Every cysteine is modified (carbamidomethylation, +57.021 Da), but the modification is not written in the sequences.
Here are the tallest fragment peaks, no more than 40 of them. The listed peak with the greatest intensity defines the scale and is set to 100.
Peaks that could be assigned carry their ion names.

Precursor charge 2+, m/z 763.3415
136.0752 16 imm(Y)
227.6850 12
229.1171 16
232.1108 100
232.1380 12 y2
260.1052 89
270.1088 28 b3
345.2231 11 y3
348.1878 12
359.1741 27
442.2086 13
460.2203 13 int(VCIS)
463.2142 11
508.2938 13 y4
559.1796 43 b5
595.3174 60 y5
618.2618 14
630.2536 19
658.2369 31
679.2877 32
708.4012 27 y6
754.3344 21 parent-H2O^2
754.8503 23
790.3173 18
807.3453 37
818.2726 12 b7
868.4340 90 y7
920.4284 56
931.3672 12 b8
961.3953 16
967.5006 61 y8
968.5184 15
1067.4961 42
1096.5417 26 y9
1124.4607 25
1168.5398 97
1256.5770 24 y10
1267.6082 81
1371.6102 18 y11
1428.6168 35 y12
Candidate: PGDCEVCISYLGR
Posterior probability: 0.99
Mods: only the fixed ones | Formula: C63H100N18O22S2 | Calculated monoisotopic mass: 1524.6701 Da | Precursor mass error: -1.1 ppm | Matched intensity: 40% | Protein match: Mesencephalic astrocyte-derived neurotrophic factor (MANF, P55145) | Protein positions: 27-39 | Precursor neutral mass: 1524.668 Da | Residues whose order the peaks leave open: G12-R13

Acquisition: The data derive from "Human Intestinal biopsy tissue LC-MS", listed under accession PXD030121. The material is from Homo sapiens. The digesting enzyme was trypsin. Instrument used: Orbitrap Exploris 480. Fragmentation used: HCD.